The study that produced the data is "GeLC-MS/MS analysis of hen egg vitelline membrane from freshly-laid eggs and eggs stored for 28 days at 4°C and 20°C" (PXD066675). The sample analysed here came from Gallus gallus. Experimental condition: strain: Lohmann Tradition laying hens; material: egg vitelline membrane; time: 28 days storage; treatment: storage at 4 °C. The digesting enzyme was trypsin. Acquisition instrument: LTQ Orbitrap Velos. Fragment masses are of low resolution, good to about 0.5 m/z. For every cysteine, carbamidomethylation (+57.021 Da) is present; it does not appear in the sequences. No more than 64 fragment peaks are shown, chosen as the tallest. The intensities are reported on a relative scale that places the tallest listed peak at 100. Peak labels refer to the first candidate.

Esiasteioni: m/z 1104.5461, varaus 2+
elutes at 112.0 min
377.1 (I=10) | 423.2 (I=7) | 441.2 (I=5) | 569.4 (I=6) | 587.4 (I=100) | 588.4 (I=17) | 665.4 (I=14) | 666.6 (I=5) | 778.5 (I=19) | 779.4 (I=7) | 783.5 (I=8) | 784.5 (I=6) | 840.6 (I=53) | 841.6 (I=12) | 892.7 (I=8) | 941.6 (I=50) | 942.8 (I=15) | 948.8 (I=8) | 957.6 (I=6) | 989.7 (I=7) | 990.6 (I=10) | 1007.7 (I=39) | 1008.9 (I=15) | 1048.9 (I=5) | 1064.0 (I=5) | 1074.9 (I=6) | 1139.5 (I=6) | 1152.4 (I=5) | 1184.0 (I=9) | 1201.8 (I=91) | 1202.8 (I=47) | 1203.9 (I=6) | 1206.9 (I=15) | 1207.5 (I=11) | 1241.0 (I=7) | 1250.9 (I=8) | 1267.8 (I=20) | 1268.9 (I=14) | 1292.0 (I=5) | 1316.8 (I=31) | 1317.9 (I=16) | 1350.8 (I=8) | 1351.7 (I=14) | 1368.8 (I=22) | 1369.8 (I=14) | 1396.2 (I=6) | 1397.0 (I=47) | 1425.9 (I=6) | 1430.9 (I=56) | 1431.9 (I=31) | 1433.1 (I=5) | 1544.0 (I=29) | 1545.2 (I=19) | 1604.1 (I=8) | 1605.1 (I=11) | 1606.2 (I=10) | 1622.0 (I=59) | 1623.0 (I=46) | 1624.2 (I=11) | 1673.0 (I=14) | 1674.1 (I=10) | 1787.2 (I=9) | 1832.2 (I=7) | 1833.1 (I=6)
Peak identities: 587.4 = y5+; 1201.8 = y11+; 1622.0 = b14+; 1430.9 = y13+; 840.6 = y8+; 941.6 = y9+; 1202.8 = y11+ M+1; 1623.0 = b14+ M+1; 1007.7 = b8+; 1316.8 = y12+; 1431.9 = y13+ M+1; 1544.0 = y14+; 1368.8 = b11+; 1267.8 = b10+; 1545.2 = y14+ M+1; 778.5 = b6+; 588.4 = y5+ M+1; 1317.9 = y12+ M+1; 1008.9 = b8+ M+1; 942.8 = y9+ M+1; 1351.7 = b11-NH3+; 665.4 = b5+; 1369.8 = b11+ M+1; 1268.9 = b10+ M+1; 1673.0 = y15+; 841.6 = y8+ M+1; 1674.1 = y15+ M+1; 990.6 = b8-NH3+; 783.5 = y7+; 948.8 = y17-H2O++; 892.7 = b7+; 1350.8 = b11-H2O+; 989.7 = b8-H2O+; 1832.2 = b16+; 779.4 = b6+ M+1; 423.2 = b3+; 1425.9 = b12+; 569.4 = y5-H2O+; 1833.1 = b16+ M+1; 957.6 = y17++; 666.6 = b5+ M+1
Interpretation: FFQLEINDPYTGPVPLDDK
ID confidence: secure, 99%
Modifications: none
Elemental formula: C103H150N22O32
Backbone bonds with an ion: 12 of 18
Measured neutral mass: 2207.078 Da
Residues the ladder does not order: P9-Y10, P13-V14, P15-L16, D17-K19